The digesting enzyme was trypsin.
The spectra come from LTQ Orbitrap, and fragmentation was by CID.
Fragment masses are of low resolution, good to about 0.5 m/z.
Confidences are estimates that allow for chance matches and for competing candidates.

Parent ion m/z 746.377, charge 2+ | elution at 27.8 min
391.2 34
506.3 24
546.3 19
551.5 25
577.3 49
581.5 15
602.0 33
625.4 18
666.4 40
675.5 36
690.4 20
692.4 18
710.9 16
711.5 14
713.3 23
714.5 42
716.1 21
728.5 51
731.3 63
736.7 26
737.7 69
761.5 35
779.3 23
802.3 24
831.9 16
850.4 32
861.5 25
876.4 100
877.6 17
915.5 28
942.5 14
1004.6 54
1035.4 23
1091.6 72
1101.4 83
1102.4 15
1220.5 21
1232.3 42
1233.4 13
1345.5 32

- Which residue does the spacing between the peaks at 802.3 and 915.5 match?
  The residue matching the gap of 113.2 is leucine or isoleucine (L/I), residue mass 113.1.

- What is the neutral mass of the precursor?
  Multiplying (m/z − 1.00728) by 2 gives a neutral mass of 1490.739 Da.

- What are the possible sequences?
  AAEESKDAIADMIK
Reliability: 0.99

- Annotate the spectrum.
  y8 876.4; b11 1101.4; y10 1091.6; parent-H2O 2+ 737.7; b7 731.3; y9 1004.6; y5 577.3; y12 2+ 675.5; y7 761.5; y3 391.2; b13 1345.5; b9 915.5; b11 2+ 551.5; y4 506.3; b8 802.3; b7-H2O 713.3; y6 690.4; y10 2+ 546.3; y8 iso1 877.6; y13 2+ 710.9; b11 iso1 1102.4